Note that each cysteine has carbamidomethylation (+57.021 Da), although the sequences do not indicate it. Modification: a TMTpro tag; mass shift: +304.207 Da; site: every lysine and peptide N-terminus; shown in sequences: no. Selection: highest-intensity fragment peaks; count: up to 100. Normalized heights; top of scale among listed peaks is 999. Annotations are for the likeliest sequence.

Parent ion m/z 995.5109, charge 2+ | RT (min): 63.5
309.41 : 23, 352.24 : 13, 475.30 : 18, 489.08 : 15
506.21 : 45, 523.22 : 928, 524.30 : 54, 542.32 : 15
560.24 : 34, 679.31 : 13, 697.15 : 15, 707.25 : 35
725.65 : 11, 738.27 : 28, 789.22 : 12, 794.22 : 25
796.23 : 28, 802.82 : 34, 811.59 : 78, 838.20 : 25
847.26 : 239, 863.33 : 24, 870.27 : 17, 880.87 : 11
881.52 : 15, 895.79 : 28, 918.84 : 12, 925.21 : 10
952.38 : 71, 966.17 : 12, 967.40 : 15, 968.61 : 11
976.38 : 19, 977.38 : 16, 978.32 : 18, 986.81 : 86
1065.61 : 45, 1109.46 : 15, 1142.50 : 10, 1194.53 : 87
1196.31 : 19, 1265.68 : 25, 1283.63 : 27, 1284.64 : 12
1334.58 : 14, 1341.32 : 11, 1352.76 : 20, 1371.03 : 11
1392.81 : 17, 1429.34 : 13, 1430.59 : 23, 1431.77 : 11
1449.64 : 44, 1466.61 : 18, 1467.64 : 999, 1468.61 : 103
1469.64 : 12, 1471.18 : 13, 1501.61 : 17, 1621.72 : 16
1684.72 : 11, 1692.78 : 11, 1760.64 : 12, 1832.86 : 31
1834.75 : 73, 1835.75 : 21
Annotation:
y5	523.22
y8 +ASD	796.23
y13	1283.63
y14 +F	1430.59
b3 +PSA	560.24
b5 +FS	794.22
b8 +SLA	1065.61
b9 +E	1194.53
b10 +A	1265.68
b11 +S	1352.76
b12 +D	1467.64
y5-17	506.21
b6-18	863.33
b12-18	1449.64
y5 iso1	524.30
y13 iso1	1284.64
y14 iso1	1431.77
b12 iso1	1468.61
Leading candidate: PSAFSSLAEASDPGPPR (0.99)
Modified residues: only the fixed ones
Elemental formula: C81[13C]7H137N21[15N]2O29
Monoisotopic mass: 1989.0128 Da
Cleavages seen: 8 of 16
Protein: LIM domain-binding protein 3 (LDB3, O75112)
Position in protein: 149-165
Organism: Homo sapiens
Neutral mass: 1989.007 Da
Order taken from the database: P1-A3, S6-A8, P13-R17

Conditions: The specimen is from Homo sapiens. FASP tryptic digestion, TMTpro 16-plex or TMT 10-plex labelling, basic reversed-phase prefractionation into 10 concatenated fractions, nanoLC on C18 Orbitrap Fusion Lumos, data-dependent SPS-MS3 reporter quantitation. The digest was prepared with trypsin. Data were collected with CID fragmentation on Orbitrap Fusion Lumos. MS2 resolution: low (0.5 m/z tolerance).